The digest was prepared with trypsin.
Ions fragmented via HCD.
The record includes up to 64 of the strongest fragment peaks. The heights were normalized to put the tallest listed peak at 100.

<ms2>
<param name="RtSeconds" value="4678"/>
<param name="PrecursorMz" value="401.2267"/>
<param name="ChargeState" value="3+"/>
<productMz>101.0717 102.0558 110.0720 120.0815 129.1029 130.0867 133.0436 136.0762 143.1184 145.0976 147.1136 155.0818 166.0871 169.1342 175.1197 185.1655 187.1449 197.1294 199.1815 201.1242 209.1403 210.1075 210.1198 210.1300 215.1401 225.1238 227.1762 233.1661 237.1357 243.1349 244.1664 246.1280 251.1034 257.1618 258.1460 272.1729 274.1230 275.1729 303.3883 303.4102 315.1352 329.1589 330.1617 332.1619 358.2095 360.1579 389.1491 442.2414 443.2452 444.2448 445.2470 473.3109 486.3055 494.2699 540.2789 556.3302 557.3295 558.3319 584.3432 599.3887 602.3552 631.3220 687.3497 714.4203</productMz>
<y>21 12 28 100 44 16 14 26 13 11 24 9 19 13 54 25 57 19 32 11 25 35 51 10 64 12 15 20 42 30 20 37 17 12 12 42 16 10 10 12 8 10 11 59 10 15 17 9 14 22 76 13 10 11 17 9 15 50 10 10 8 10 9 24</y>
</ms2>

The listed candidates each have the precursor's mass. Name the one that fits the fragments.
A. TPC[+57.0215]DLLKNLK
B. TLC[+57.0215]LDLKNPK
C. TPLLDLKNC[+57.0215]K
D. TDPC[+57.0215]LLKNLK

Candidate B.

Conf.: 99%
Peaks accounted for: 129.10 -> y1-H2O; 130.09 -> y1-NH3; 133.04 -> Imm-C(cam); 147.11 -> y1; 187.14 -> a2; 197.13 -> b2-H2O; 215.14 -> b2; 244.17 -> y2; 358.21 -> y3; 486.31 -> y4; 494.27 -> y8(2+); 599.39 -> y5; 714.42 -> y6